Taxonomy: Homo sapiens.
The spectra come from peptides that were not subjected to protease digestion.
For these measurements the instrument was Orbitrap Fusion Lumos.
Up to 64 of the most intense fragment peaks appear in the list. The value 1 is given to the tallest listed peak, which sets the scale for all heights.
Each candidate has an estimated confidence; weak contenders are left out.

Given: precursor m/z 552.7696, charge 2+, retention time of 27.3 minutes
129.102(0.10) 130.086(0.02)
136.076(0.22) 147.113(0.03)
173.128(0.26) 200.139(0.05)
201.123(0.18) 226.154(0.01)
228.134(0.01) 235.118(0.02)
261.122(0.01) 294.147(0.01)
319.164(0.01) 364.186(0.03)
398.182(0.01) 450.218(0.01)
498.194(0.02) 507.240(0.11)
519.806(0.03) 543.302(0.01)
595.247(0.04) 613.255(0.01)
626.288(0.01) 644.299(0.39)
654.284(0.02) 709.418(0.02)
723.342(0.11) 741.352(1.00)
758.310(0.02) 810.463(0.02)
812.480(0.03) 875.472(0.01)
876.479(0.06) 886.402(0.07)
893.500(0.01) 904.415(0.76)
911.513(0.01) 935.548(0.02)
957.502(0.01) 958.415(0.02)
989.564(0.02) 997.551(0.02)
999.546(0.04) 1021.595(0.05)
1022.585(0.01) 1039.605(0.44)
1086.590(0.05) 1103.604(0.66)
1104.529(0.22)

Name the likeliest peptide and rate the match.
SIYPHGSTDK 99%

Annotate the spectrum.
129.102 -> y1-H2O, 130.086 -> y1-NH3, 136.076 -> imm(Y), 147.113 -> y1, 173.128 -> a2, 201.123 -> b2, 235.118 -> int(PH), 261.122 -> int(YP), 364.186 -> b3, 398.182 -> int(YPH), 450.218 -> y4, 507.240 -> y5, 595.247 -> int(PHGSTD), 626.288 -> y6-H2O, 644.299 -> y6, 723.342 -> y7-H2O, 741.352 -> y7, 886.402 -> y8-H2O, 904.415 -> y8, 1104.529 -> precursor